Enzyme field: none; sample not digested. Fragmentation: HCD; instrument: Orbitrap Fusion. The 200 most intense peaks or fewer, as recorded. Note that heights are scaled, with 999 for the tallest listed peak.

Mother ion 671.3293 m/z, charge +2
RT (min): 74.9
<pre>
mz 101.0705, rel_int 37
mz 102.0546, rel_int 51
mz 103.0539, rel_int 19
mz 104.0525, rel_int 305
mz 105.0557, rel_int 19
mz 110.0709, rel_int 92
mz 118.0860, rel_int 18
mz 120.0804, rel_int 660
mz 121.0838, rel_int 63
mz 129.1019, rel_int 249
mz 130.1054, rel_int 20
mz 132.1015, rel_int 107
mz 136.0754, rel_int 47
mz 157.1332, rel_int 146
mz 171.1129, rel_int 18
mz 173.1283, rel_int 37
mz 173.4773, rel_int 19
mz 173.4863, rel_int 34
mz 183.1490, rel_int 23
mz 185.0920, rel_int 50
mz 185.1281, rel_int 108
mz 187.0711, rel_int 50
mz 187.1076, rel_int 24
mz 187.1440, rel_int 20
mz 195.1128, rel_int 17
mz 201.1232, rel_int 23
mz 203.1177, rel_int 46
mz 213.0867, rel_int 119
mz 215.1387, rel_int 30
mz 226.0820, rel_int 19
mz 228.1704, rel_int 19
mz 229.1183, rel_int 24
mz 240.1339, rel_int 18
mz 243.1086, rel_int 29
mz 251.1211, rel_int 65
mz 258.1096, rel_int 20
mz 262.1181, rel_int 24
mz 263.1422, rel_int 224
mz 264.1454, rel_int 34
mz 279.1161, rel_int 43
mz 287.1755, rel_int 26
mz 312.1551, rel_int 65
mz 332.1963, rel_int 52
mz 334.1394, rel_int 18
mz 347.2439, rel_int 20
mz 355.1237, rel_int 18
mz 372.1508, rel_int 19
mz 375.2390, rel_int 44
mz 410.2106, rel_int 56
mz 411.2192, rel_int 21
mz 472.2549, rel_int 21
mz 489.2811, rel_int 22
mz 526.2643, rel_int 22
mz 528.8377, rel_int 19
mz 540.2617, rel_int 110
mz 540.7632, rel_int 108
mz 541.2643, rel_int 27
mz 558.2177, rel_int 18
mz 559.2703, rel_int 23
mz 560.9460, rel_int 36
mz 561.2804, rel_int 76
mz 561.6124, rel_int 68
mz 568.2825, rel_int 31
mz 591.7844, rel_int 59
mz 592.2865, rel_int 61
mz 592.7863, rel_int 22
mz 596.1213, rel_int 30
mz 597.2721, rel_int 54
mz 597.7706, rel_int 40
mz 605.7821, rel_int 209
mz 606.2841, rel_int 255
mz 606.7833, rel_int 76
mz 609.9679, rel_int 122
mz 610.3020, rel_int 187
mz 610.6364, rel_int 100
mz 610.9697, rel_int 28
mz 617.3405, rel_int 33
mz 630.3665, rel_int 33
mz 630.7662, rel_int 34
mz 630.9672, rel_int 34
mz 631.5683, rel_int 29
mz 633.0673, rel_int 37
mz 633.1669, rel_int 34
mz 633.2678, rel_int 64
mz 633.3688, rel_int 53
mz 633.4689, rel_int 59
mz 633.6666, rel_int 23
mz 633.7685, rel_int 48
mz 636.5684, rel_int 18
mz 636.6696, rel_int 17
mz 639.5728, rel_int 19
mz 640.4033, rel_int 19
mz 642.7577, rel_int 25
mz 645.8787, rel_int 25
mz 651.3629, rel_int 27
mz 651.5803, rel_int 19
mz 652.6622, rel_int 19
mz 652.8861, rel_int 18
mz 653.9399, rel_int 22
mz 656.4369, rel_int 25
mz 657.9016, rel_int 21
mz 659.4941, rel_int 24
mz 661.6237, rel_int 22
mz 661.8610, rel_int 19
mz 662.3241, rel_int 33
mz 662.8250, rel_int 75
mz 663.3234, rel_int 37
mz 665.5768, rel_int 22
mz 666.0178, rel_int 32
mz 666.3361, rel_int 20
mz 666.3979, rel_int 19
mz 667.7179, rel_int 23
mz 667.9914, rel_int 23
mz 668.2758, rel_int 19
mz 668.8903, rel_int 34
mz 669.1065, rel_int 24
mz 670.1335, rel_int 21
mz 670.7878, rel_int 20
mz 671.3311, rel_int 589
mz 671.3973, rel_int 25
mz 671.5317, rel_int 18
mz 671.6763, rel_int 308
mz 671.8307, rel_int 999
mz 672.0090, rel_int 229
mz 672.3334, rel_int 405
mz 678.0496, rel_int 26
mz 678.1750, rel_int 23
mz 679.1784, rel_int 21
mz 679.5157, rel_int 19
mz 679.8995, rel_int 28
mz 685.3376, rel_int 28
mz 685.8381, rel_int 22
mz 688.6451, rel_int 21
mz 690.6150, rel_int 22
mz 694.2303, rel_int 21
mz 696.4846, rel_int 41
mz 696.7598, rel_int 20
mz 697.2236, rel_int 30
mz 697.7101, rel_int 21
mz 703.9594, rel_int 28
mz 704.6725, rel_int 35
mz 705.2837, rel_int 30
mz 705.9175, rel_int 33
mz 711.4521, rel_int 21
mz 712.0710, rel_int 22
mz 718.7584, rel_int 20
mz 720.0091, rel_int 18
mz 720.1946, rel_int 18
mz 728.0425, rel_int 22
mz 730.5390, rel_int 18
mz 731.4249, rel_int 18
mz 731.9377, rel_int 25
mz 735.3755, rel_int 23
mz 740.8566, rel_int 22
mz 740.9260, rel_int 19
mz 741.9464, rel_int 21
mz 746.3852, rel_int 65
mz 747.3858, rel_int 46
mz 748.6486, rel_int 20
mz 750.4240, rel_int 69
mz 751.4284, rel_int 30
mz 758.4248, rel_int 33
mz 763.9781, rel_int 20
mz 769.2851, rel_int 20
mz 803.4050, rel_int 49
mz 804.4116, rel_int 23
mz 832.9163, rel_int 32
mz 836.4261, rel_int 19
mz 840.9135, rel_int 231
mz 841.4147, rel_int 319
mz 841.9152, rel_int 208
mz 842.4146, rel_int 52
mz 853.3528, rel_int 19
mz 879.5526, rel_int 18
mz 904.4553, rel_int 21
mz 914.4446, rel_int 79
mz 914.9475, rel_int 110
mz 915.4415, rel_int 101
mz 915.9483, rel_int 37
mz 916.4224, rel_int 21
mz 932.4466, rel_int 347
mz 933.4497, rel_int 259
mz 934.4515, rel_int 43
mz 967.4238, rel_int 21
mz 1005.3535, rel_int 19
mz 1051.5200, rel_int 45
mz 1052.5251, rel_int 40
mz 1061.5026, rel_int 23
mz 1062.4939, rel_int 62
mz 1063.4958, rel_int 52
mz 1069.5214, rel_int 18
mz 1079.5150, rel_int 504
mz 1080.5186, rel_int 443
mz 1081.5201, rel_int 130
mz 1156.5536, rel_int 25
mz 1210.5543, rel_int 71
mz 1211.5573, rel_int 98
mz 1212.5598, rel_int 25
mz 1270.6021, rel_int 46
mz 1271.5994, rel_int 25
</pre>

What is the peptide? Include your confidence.
KVFNQEGEFML (prob. 99%)

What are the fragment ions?
imm(Q) at 101.07, imm(E) at 102.05, imm(M) at 104.05, imm(M) 13C at 105.06, imm(F) at 120.08, imm(F) 13C at 121.08, y1 at 132.10, internal EG at 187.07, b2 at 228.17, internal NQ at 243.11, internal FM-CO at 251.12, internal QE at 258.11, internal FN at 262.12, y2 at 263.14, y2 13C at 264.15, internal FM at 279.12, internal GEF at 334.14, a3 at 347.24, internal NQE at 372.15, b3 at 375.24, y3 at 410.21, b4-NH3 at 472.25, b4 at 489.28, b9^2+ at 540.26, b9^2+ 13C at 540.76, b9^2+ 13C2 at 541.26, b10-NH3^2+ at 597.27, b10-NH3^2+ 13C at 597.77, b10^2+ at 605.78, b10^2+ 13C at 606.28, b10^2+ 13C2 at 606.78, b5 at 617.34, precursor-H2O^2+ at 662.32, precursor^2+ at 671.33, b6 at 746.39, b6 13C at 747.39, b7 at 803.41, b7 13C at 804.41, a8 at 904.46, b8-H2O at 914.44, b8 at 932.45, b8 13C at 933.45, b8 13C2 at 934.45, y8 at 967.42, a9 at 1051.52, a9 13C at 1052.53, b9-H2O at 1061.50, b9-NH3 at 1062.49, b9-NH3 13C at 1063.50, b9 at 1079.52, b9 13C at 1080.52, b9 13C2 at 1081.52, b10 at 1210.55, b10 13C at 1211.56, b10 13C2 at 1212.56

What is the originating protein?
Tripartite motif-containing protein 2 (TRIM2, Q9C040), residues 647 to 657.

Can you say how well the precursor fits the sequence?
Theory gives m/z 671.3290; the error is then +0.4 ppm.